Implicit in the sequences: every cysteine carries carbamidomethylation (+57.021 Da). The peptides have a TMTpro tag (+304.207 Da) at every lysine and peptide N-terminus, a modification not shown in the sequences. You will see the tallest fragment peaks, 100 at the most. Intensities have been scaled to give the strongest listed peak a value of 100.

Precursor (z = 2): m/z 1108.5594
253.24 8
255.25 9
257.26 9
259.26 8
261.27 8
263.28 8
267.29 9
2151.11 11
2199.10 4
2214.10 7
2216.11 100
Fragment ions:
* 2216.11 = prec+
Proposed peptide: NTDQASM(ox)PDNTAAQK
Confidence in the match: 0.60
Observed mass: 2215.104 Da

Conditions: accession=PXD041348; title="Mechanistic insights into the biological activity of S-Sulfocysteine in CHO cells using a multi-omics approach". Taxon: Cricetulus griseus. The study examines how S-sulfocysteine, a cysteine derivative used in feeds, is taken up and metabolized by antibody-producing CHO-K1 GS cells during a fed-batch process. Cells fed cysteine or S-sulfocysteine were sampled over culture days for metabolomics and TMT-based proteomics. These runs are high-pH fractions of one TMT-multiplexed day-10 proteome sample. Experimental condition: run type: fraction series; strain: CHO-K1 GS; material: cells; extract: tryptic peptides, high pH reversed-phase fraction; fraction: fraction 2. Proteins were cut into peptides with trypsin. The instrument was timsTOF Pro.